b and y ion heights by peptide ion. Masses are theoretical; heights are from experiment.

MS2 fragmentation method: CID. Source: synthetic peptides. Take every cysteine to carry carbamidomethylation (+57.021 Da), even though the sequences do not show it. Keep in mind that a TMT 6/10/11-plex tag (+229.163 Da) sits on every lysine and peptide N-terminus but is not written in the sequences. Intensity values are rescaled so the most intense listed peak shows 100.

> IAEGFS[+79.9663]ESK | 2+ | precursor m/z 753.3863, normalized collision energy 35
343.254	38	b1
376.276	79	y1
414.291	28	b2
453.712	5	y5^2
463.308	74	y2
482.223	3	y6^2
543.334	100	b3
546.744	13	y7^2
582.263	6	y8^2
592.350	65	y3
600.355	24	b4
747.424	6	b5
906.417	15	y5
914.422	6	b6
963.439	48	y6
1043.465	17	b7
1092.481	6	y7
1130.497	18	b8
1163.518	47	y8

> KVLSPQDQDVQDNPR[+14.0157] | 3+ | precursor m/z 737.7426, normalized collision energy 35
286.187	3	y2
294.218	3	b1^2
343.752	8	b2^2
400.230	41	y3
429.209	1	y7^2
443.810	23	b4^2
492.336	1	b5^2
515.257	4	y4
556.366	10	b6^2
587.428	6	b1
613.879	100	b7^2
614.781	10	y10^2
643.316	11	y5
663.308	15	y11^2
677.908	13	b8^2
686.497	7	b2
706.824	4	y12^2
742.384	5	y6
784.956	16	b10^2
799.581	10	b3
848.985	8	b11^2
857.411	10	y7
886.613	19	b4
906.499	52	b12^2
963.520	13	b13^2
985.470	17	y8
1012.047	1	b14^2
1100.497	8	y9
1111.724	2	b6
1226.751	3	b7
1228.555	2	y10
1325.608	7	y11
1412.640	3	y12

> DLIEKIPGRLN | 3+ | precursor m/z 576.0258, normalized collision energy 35
230.137	12	y4^2
345.197	32	b1
458.281	20	b2
459.267	4	y4
513.835	28	y7^2
529.337	100	b5^2
556.320	38	y5
571.365	4	b3
585.879	88	b6^2
634.898	10	y9^2
662.916	12	b8^2
669.404	4	y6
691.440	20	y10^2
700.408	30	b4
740.966	32	b9^2
797.508	2	b10^2

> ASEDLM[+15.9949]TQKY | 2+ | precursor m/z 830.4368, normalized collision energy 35
301.207	8	b1
388.239	6	b2
517.282	16	b3
539.339	15	y2
632.309	100	b4
667.398	13	y3
680.337	1	y9^2
739.900	63	b9^2
745.393	14	b5
768.445	18	y4
892.428	6	b6
915.481	6	y5
993.476	4	b7
1028.565	42	y6
1121.535	6	b8
1143.592	10	y7
1272.634	2	y8
1359.666	9	y9

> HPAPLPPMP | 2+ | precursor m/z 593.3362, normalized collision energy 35
247.111	1	y2
316.690	2	b4^2
344.164	4	y3
367.229	8	b1
373.232	11	b5^2
421.758	20	b6^2
441.217	74	y4
464.282	4	b2
470.284	16	b7^2
535.319	94	b3
554.301	5	y5
632.372	1	b4
651.353	9	y6
722.391	2	y7
745.456	100	b5
819.443	6	y8
842.509	4	b6
939.561	2	b7
1070.602	3	b8

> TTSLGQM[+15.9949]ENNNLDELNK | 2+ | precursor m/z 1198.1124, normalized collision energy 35
376.276	12	y1
432.266	6	b2
490.319	20	y2
519.298	16	b3
603.403	24	y3
632.382	22	b4
689.403	14	b5
732.445	100	y4
789.885	6	y11^2
817.462	36	b6
847.472	26	y5
960.556	16	y6
964.497	8	b7
1074.599	18	y7
1093.540	14	b8
1188.642	4	y8
1207.583	4	b9
1302.685	30	y9
1321.625	6	b10
1431.728	16	y10
1435.668	6	b11
1548.753	8	b12
1578.763	8	y11
1663.780	36	b13
1763.843	14	y13
1792.822	8	b14
1876.927	4	y14
1905.906	6	b15
1963.959	4	y15

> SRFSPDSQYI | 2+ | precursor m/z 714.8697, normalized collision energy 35
295.165	4	y2
402.732	1	b5^2
460.245	100	b6^2
473.303	2	b2
503.761	5	b7^2
510.256	1	y4
567.791	39	b8^2
620.372	2	b3
649.322	59	b9^2
707.404	2	b4
722.336	2	y6
919.484	14	b6
1006.516	3	b7
1134.574	13	b8
1297.637	1	b9

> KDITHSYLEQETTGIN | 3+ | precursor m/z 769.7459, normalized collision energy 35
351.731	3	b2^2
404.214	3	y4
505.262	3	y5
570.843	6	b6^2
652.374	10	b7^2
708.916	13	b8^2
773.438	10	b9^2
837.467	26	b10^2
901.988	52	b11^2
952.512	35	b12^2
1003.036	23	b13^2
1004.490	3	y9
1031.547	100	b14^2
1088.089	19	b15^2

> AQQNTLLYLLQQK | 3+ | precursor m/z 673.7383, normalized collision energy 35
316.700	3	y3^2
373.242	6	y4^2
376.276	100	y1
429.266	3	b2
504.334	68	y2
511.316	5	y6^2
557.324	2	b3
567.858	3	y7^2
624.400	3	y8^2
632.393	67	y3
745.477	21	y4
772.415	6	b5
858.561	6	y5
860.004	2	y12^2
885.499	11	b6
998.583	24	b7
1021.624	3	y6
1134.708	2	y7
1161.646	13	b8
1274.731	6	b9
1387.815	6	b10